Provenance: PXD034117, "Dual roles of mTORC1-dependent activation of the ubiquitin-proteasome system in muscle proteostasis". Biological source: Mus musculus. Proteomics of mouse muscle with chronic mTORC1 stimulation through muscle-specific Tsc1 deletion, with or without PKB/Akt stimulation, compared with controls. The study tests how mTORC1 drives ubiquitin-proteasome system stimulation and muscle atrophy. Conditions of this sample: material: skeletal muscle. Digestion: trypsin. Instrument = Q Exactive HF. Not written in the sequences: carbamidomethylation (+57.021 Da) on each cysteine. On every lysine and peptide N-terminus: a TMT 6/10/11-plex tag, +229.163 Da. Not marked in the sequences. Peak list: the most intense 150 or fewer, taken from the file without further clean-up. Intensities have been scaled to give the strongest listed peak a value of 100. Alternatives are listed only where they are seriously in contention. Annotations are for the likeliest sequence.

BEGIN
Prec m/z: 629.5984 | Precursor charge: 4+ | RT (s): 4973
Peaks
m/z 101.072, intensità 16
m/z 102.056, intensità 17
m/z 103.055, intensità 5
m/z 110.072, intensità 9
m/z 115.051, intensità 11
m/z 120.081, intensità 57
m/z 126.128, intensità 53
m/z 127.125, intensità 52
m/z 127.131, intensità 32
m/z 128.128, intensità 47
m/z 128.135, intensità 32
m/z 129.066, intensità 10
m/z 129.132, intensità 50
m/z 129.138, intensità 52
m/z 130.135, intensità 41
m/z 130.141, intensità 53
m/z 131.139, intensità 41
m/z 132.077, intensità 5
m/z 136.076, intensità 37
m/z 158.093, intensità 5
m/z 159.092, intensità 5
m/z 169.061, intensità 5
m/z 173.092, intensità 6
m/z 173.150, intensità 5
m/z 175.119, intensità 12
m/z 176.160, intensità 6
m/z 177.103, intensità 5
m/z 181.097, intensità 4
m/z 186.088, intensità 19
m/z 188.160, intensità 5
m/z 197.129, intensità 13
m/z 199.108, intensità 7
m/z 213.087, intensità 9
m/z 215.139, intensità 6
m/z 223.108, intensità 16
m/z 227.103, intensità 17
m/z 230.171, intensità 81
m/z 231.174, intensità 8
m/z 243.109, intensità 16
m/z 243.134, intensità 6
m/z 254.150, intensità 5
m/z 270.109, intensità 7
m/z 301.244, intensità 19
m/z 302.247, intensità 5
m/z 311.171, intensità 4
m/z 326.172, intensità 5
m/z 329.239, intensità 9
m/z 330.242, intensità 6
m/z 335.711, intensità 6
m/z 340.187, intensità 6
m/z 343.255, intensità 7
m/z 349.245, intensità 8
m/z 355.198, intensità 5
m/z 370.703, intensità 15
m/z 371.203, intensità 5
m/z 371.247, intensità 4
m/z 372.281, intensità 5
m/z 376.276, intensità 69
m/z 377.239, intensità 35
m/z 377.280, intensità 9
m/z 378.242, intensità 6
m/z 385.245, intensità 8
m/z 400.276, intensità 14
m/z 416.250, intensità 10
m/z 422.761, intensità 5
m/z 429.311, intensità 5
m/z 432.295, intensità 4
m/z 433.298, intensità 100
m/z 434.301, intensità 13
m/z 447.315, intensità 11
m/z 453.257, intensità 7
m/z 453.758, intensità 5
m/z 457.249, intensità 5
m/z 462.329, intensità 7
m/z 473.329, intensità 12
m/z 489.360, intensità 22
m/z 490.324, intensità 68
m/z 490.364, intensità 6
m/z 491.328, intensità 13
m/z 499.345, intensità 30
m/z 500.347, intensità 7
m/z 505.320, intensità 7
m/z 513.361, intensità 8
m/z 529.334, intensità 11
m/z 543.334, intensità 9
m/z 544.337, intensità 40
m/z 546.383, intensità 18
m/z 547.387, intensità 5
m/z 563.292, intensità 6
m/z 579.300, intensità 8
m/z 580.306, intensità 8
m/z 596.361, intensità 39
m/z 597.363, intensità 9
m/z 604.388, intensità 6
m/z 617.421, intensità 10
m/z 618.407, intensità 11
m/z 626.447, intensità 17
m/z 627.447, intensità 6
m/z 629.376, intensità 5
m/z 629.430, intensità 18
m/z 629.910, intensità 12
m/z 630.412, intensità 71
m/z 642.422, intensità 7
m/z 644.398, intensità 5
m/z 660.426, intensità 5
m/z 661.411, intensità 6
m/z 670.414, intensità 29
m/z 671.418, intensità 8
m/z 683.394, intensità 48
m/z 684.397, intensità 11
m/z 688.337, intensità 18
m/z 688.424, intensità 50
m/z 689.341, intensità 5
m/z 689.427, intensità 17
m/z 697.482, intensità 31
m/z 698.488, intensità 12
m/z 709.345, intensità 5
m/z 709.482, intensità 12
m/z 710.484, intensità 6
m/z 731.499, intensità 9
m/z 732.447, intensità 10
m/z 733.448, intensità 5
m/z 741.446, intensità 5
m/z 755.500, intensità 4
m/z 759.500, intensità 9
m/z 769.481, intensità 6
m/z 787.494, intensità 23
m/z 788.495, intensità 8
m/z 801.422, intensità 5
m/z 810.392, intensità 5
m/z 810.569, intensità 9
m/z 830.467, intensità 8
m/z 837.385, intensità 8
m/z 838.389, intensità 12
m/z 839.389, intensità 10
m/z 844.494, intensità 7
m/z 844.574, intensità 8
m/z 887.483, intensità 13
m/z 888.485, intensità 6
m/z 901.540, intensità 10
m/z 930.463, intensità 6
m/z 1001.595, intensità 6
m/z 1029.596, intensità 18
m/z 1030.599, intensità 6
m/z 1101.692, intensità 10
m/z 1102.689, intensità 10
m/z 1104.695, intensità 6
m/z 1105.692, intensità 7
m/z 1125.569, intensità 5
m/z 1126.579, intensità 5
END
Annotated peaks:
m/z 376.276: y(1) +K
m/z 433.298: y(2) +G
m/z 596.361: y(3) +Y
m/z 683.394: y(4) +S
m/z 830.467: y(5) +F
m/z 887.483: y(6) +G
m/z 377.239: b(1) +F
m/z 490.324: b(2) +L
m/z 688.424: b(4) +PT
m/z 787.494: b(5) +V
m/z 901.540: b(7) +GG
m/z 1029.596: b(8) +Q
m/z 670.414: b(4)-H2O
m/z 769.481: b(5)-H2O
m/z 349.245: a(1)
m/z 462.329: a(2)
m/z 660.426: a(4)
m/z 759.500: a(5)
m/z 1001.595: a(8)
m/z 115.051: internal-GG
m/z 129.066: internal-AG
m/z 158.093: internal-GQ-CO
m/z 173.092: internal-TA
m/z 181.097: internal-PT-H2O
m/z 186.088: internal-GQ
m/z 199.108: internal-PT
m/z 215.139: internal-LE-CO
m/z 243.109: internal-GGQ
m/z 243.134: internal-LE
m/z 355.198: internal-PTVG
m/z 101.072: imm(Q)
m/z 102.056: imm(E)
m/z 120.081: imm(F)
m/z 136.076: imm(Y)
m/z 230.171: whole tag
m/z 126.128: reporter ion
m/z 127.125: reporter ion
m/z 127.131: reporter ion
m/z 128.128: reporter ion
m/z 128.135: reporter ion
m/z 129.132: reporter ion
m/z 129.138: reporter ion
m/z 130.135: reporter ion
m/z 130.141: reporter ion
m/z 131.139: reporter ion
m/z 231.174: whole tag isotope
m/z 377.280: y(1) isotope
m/z 378.242: b(1) isotope
m/z 434.301: y(2) isotope
m/z 491.328: b(2) isotope
m/z 597.363: y(3) isotope
m/z 671.418: b(4)-H2O isotope
m/z 684.397: y(4) isotope
m/z 689.427: b(4) isotope
m/z 788.495: b(5) isotope
m/z 888.485: y(6) isotope
m/z 1030.599: b(8) isotope
Assignment: FLPTVGGQLETAGQGFSYGK - 0.99
Mods: only the fixed ones; Formula: C110[13C]8H181N25[15N]2O33; Intensity explained: 61%; From protein: Myozenin-1 (Myoz1, Q9JK37); Protein positions: 90-109; Protein's organism: Mus musculus; Neutral mass: 2514.364 Da